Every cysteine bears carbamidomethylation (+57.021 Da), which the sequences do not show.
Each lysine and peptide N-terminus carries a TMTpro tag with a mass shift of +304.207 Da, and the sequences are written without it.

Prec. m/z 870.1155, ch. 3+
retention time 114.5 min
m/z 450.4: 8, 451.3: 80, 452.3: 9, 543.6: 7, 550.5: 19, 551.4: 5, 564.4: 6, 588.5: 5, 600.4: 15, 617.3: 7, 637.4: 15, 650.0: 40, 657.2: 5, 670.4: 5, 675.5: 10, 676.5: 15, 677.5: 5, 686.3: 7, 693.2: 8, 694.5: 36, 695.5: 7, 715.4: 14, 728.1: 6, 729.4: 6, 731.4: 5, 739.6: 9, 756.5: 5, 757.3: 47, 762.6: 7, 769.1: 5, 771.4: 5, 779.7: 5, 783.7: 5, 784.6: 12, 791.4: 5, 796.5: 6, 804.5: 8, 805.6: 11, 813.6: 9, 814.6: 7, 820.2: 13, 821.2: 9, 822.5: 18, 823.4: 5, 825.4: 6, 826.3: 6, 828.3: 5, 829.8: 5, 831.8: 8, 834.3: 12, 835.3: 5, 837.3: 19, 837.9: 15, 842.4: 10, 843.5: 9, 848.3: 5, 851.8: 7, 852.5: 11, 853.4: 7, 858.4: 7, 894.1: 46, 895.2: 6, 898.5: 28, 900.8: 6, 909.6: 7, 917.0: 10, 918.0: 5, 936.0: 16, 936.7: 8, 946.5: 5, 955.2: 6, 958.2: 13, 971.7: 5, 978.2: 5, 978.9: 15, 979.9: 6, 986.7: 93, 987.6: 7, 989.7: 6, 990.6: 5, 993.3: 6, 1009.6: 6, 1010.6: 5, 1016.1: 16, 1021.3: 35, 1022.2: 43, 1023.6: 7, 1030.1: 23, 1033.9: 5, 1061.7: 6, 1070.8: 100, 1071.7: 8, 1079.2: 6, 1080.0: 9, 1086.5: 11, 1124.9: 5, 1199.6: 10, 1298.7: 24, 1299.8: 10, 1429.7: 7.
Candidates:
1) VFDCMELVMDELQGSVK, high
Elemental formula: C101[13C]14H188N22[15N]4O35S3 | Calculated monoisotopic mass: 2607.3244 Da | Precursor mass error: +0.1 ppm | Bonds covered: 10 of 16 | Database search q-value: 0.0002
Interpreted peaks:
mz,ion
451.3,y1+
452.3,y1+ isotope
550.5,y2+
600.4,b7++
637.4,y3+
650.0,b8++
676.5,y4-H2O+
694.5,y4+
695.5,y4+ isotope
715.4,b9++
804.5,y5-H2O+
822.5,y5+
823.4,y5+ isotope
837.3,b11++
894.1,b12++
958.2,b13++
986.7,b14++
1021.3,b15-H2O++
1070.8,b16-H2O++
1086.5,b6+
1199.6,b7+
1298.7,b8+
1299.8,b8+ isotope
1429.7,b9+

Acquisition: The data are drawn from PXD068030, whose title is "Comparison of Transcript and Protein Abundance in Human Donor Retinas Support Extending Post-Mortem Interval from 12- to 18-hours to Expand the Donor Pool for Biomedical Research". The material is from Homo sapiens. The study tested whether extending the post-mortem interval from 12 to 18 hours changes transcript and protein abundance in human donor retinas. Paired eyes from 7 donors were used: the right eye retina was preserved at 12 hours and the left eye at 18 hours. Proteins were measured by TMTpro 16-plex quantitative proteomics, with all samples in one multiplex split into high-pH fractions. Experimental condition: material: retina (macular punch inferior to fovea); mixed in multiplex: post-mortem interval 12 h and 18 h, 7 donors; fraction: high pH fraction 29% acetonitrile. Digest: trypsin. Fragmentation was carried out by CID, with Orbitrap Eclipse as the instrument. Fragment tolerance: 0.5 m/z.